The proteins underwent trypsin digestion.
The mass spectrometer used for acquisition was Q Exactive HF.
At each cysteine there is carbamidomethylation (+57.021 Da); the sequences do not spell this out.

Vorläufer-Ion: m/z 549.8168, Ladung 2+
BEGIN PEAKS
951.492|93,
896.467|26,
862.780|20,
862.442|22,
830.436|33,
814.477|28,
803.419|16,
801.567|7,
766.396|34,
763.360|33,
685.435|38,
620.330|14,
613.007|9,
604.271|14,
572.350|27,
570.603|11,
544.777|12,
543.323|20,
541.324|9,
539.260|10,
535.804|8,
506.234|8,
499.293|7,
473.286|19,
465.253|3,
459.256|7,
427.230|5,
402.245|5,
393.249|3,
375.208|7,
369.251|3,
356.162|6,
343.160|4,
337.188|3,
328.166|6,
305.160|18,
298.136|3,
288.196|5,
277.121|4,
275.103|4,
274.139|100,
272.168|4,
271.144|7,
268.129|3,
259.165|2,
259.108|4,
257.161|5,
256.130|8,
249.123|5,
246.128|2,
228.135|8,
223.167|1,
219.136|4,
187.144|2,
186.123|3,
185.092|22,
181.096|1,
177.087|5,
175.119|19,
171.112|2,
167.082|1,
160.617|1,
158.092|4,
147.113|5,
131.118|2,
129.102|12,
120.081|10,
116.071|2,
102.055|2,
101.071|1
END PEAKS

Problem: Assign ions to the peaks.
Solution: 685.44 y7+; 814.48 y8+; 572.35 y6+; 175.12 y1+; 473.29 y5+; 402.25 y4+; 158.09 y1-NH3+; 186.12 a3+; 102.06 E immonium

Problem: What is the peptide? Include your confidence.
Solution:
1. AAAAELVAAVGR (0.99)

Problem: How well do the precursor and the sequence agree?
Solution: The error is -0.2 ppm, given a calculated m/z of 549.8169.